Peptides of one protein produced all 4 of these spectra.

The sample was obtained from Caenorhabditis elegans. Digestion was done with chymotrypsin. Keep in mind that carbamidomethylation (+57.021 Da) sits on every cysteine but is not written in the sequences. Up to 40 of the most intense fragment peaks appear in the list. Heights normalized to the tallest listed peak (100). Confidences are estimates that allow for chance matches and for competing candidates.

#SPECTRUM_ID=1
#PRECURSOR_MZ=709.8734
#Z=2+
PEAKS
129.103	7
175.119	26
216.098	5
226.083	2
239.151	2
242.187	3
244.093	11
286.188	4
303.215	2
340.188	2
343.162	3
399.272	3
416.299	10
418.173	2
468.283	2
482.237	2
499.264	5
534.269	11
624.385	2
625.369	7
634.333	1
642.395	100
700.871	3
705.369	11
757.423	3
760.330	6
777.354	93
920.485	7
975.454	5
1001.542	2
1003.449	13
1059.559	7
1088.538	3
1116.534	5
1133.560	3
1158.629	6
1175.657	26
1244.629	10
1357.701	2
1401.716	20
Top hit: NEVRYDPELKR 99%
Annotation: 175.119 (y1), 216.098 (a2), 226.083 (b2-H2O), 242.187 (internal LK), 244.093 (b2), 286.188 (y2-NH3), 303.215 (y2), 340.188 (internal PEL), 343.162 (b3), 399.272 (y3-NH3), 416.299 (y3), 468.283 (internal PELK), 482.237 (b4-NH3), 499.264 (b4), 534.269 (internal VRYD), 624.385 (y5-H2O), 625.369 (y5-NH3), 642.395 (y5), 700.871 (p-H2O 2+), 757.423 (y6), 760.330 (b6-NH3), 777.354 (b6), 920.485 (y7), 975.454 (a8), 1003.449 (b8), 1059.559 (y8-NH3), 1088.538 (a9), 1116.534 (b9), 1158.629 (y9-NH3), 1175.657 (y9), 1244.629 (b10)

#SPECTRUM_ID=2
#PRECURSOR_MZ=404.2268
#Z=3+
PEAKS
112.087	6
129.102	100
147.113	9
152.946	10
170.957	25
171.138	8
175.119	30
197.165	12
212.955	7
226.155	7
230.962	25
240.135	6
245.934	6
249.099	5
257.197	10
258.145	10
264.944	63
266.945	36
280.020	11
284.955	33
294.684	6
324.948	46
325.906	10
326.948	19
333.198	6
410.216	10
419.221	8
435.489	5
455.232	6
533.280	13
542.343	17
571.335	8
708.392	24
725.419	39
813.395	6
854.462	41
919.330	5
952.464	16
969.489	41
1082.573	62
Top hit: KIDEHKRER 99%
Annotation: 112.087 (imm R-NH3), 175.119 (y1), 294.684 (y4 2+), 419.221 (y6-NH3 2+), 533.280 (y8-NH3 2+), 571.335 (y4-NH3), 708.392 (y5-NH3), 725.419 (y5), 854.462 (y6), 952.464 (y7-NH3), 969.489 (y7), 1082.573 (y8)

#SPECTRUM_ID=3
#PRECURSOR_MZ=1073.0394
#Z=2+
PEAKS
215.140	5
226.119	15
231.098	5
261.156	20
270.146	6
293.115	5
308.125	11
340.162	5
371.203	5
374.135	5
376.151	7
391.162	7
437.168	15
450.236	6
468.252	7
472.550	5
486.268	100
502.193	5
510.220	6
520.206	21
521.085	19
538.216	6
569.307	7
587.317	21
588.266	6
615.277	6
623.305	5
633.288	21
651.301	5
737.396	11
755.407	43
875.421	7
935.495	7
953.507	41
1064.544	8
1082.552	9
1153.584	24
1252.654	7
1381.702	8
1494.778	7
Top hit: SGYETILEVAEPTPATPQNK 99%
Annotation: 215.140 (internal TI), 226.119 (internal PQ), 231.098 (internal ET), 261.156 (y2), 270.146 (internal TPA), 293.115 (internal YE), 308.125 (b3), 340.162 (internal PQN), 371.203 (y3-H2O), 437.168 (b4), 486.268 (y4), 510.220 (a5), 520.206 (b5-H2O), 538.216 (b5), 569.307 (y5-H2O), 587.317 (y5), 623.305 (a6), 633.288 (b6-H2O), 651.301 (b6), 737.396 (y7-H2O), 755.407 (y7), 875.421 (b8-H2O), 935.495 (y9-H2O), 953.507 (y9), 1082.552 (y10), 1153.584 (y11), 1252.654 (y12), 1381.702 (y13), 1494.778 (y14)

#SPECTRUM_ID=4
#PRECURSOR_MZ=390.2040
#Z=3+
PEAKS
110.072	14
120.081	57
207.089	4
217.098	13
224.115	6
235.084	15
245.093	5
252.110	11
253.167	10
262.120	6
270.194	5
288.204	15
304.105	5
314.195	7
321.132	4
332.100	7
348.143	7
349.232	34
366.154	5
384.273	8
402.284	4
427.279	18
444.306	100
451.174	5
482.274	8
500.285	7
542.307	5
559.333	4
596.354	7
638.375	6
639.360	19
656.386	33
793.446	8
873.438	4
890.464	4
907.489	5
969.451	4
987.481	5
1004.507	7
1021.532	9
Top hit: FNNHPDLRR 99%
Annotation: 110.072 (imm H), 120.081 (imm F), 224.115 (internal NH-CO), 245.093 (b2-NH3), 252.110 (internal NH), 262.120 (b2), 270.194 (internal LR), 314.195 (y2-NH3), 366.154 (internal NNH), 427.279 (y3-NH3), 444.306 (y3), 482.274 (internal PDLR), 542.307 (y4-NH3), 559.333 (y4), 638.375 (y5-H2O), 639.360 (y5-NH3), 656.386 (y5), 793.446 (y6), 890.464 (y7-NH3), 907.489 (y7), 1004.507 (y8-NH3), 1021.532 (y8)

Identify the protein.
NADH dehydrogenase [ubiquinone] iron-sulfur protein 3, mitochondrial (nuo-2, Q86NC2).

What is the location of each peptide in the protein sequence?
KIDEHKRER (46-54), FNNHPDLRR (175-183), NEVRYDPELKR (205-215), SGYETILEVAEPTPATPQNK (249-268).

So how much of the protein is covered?
The covered part amounts to 49 of 268 residues (18%).